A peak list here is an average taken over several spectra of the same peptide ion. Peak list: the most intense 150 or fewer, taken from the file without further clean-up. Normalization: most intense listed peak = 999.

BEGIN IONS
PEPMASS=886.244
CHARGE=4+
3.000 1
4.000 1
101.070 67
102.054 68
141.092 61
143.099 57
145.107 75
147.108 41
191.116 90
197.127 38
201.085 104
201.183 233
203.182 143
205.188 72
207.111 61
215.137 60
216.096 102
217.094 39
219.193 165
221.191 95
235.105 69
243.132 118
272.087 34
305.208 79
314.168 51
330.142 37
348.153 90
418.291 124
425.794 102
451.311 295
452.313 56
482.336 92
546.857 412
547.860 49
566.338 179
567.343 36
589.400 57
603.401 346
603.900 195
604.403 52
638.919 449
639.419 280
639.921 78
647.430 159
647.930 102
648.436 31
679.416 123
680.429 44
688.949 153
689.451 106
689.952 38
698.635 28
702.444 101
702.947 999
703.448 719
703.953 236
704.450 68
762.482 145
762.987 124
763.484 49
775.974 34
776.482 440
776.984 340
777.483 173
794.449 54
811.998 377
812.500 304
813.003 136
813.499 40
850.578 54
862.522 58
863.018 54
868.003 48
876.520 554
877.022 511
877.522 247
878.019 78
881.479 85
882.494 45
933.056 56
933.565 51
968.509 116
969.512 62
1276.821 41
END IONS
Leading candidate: [+304.2054]-LK[+304.2054]LELAQFAELEAFSQFSSDLDK[+304.2054]
ID confidence: confident
Modified residues: an iTRAQ 8-plex tag on the N-terminus, an iTRAQ 8-plex tag on K2 and an iTRAQ 8-plex tag on K23
Formula: C141[13C]21H257N36[15N]3O48
Monoisotopic mass: 3540.9484 Da
Protein match: ATP synthase subunit alpha, chloroplastic (atpA, P56757)
Location: 383-405
Peak labels: 101.07: imm Q | 102.05: imm E | 201.09: int AE | 207.11: int FS-CO | 215.14: int LE-CO | 216.10: int SQ | 217.09: int FS-H2O | 235.11: int FS | 243.13: int LE | 305.21: tag ion | 314.17: int ELA | 330.14: int FAE-H2O | 348.15: int FAE | 418.29: b1 | 425.79: b2++ | 451.31: y1 | 452.31: y1 isotope | 482.34: b3++ | 546.86: b4++ | 566.34: y2 | 567.34: y2 isotope | 603.40: b5++ | 603.90: b5++ isotope | 604.40: b5++ 2nd isotope | 638.92: b6++ | 639.42: b6++ isotope | 639.92: b6++ 2nd isotope | 679.42: y3 | 680.43: y3 isotope | 702.95: b7++ | 703.45: b7++ isotope | 703.95: b7++ 2nd isotope | 704.45: b7++ 3rd isotope | 776.48: b8++ | 776.98: b8++ isotope | 777.48: b8++ 2nd isotope | 794.45: y4 | 812.00: b9++ | 812.50: b9++ isotope | 813.00: b9++ 2nd isotope | 813.50: b9++ 3rd isotope | 850.58: b2 | 868.00: b10-NH3++ | 876.52: b10++ | 877.02: b10++ isotope | 877.52: b10++ 2nd isotope | 878.02: b10++ 3rd isotope | 881.48: y5 | 882.49: y5 isotope | 933.06: b11++ | 933.57: b11++ isotope | 968.51: y6 | 969.51: y6 isotope | 1276.82: b6

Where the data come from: The analysed material came from Arabidopsis thaliana. Precursor fragmentation: HCD.